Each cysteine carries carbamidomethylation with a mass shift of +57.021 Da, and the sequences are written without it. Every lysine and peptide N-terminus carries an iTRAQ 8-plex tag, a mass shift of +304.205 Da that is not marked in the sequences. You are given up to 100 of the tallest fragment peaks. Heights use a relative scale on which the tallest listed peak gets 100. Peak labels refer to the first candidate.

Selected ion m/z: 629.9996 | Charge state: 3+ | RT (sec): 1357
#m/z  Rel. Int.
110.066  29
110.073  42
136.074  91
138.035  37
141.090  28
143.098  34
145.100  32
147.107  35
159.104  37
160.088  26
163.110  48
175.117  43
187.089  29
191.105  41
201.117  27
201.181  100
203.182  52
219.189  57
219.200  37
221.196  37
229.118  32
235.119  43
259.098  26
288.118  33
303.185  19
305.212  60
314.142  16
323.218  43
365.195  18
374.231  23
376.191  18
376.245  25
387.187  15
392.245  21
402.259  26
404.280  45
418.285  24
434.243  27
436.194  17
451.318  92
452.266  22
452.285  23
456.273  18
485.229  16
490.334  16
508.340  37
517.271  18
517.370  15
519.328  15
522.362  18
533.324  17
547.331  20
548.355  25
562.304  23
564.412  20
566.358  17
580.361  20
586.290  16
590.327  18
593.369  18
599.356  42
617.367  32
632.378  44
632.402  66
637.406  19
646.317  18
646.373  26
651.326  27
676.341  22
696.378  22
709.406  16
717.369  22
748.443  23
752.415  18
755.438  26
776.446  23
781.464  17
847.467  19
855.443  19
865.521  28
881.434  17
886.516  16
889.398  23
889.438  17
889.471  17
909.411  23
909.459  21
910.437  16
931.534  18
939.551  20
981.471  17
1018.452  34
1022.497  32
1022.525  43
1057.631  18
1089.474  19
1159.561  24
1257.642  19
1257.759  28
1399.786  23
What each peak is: {"H immonium": 110.07, "y3^2": 160.09, "y1": 175.12, "intact tag": 305.21, "y4": 376.19, "b1": 404.28, "b2": 517.37, "b3": 632.40, "y6": 651.33, "y8": 909.41, "y9": 1022.50, "y10": 1159.56}
Match: VLDPHIEEQFGSGR - 90%
Modified residues: only the fixed ones; Formula: C76[13C]7H130N23[15N]O26; Error: -1.2 ppm; Intensity explained: 15%; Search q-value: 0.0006; From protein: 40S ribosomal protein S8 (Ahy_B01g052199, A0A445ANU2); Measured neutral mass: 1886.977 Da; Stretches of unproven order: Q9-F10, S12-G13

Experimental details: In terms of species, the sample is from Arachis hypogaea. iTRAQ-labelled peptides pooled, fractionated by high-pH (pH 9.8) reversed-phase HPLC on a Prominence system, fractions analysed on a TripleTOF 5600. The sample: run type: fraction series; material: shell; extract: high-pH reversed-phase peptide fraction; itraq channels: mixed treatment conditions. Proteolysis: trypsin. Instrument: TripleTOF 5600.